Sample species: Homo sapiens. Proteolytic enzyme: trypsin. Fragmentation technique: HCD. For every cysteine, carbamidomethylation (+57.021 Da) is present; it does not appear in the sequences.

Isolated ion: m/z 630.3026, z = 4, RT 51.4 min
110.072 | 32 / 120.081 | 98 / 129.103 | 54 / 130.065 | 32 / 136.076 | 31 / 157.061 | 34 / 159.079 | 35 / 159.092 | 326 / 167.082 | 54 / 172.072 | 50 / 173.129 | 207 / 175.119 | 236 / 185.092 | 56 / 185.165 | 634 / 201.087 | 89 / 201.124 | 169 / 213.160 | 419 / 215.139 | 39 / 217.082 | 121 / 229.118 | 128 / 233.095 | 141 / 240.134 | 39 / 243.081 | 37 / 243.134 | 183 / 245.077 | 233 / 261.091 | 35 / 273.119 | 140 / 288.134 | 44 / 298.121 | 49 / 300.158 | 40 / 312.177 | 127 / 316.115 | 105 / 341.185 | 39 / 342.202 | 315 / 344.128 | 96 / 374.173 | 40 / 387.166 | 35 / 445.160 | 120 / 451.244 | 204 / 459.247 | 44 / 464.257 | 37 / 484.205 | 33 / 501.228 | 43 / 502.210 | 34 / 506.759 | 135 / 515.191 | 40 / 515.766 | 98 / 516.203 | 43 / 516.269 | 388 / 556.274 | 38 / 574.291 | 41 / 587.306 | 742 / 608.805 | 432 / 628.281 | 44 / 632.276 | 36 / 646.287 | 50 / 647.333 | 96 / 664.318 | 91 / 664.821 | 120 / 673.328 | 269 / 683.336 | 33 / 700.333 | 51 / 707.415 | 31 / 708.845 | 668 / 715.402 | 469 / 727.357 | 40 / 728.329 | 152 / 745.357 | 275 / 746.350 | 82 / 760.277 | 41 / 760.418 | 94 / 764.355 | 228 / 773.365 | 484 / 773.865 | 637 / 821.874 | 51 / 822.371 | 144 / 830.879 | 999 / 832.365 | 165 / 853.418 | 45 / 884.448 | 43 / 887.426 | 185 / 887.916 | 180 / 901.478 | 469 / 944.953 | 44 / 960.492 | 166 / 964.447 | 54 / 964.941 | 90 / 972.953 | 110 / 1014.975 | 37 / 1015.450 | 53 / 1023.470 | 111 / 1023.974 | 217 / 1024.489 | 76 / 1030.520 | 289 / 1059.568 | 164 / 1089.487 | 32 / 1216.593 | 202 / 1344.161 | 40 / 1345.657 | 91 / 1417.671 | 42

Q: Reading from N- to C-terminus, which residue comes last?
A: Arginine (R).

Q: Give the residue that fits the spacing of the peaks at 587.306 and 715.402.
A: The residue mass of lysine (K) is 128.095, which matches the gap of 128.096.

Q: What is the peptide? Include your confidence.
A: VLEMTGNIDEAEWEWKAGFHR (prob. 99%)

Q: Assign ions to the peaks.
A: y13++ = 830.879, y5 = 587.306, y11++ = 708.845, y12++ isotope = 773.865, a2 = 185.165, y12++ = 773.365, y7 = 901.478, y6 = 715.402, y9++ = 608.805, b2 = 213.160, y4 = 516.269, imm. W = 159.092, b3 = 342.202, y8 = 1030.520, b7 = 745.357, y10++ = 673.328, y1 = 175.119, int(DE) = 245.077, y12-H2O++ = 764.355, y17++ isotope = 1023.974, y7++ = 451.244, y9 = 1216.593, y14++ = 887.426, int(LE) = 243.134, int(ID-CO) = 201.124, b7-NH3 = 728.329, y13-NH3++ = 822.371, int(MT) = 233.095, int(TGN) = 273.119, y8-H2O++ = 506.759, int(ID) = 229.118, y2 = 312.177, int(DE-CO) = 217.082, y10-H2O++ isotope = 664.821, int(DEAE) = 445.160, y17++ = 1023.470, y16++ = 972.953, int(DEA) = 316.115, y8++ = 515.766, imm. F = 120.081, y10-H2O++ = 664.318, y10 = 1345.657, y16-NH3++ isotope = 964.941, int(EA) = 201.087, y16-NH3++ = 964.447, y11-NH3++ = 700.333, y13-H2O++ = 821.874, int(GN) = 172.072, y3 = 459.247, y7-NH3 = 884.448, b5 = 574.291, int(LEM) = 374.173, int(LE-CO) = 215.139, y17-NH3++ = 1014.975, int(EM-H2O) = 243.081, int(AEW) = 387.166, int(EM) = 261.091, int(WEW) = 502.210, imm. H = 110.072

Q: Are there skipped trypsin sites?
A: The number of missed sites is 1: after K16.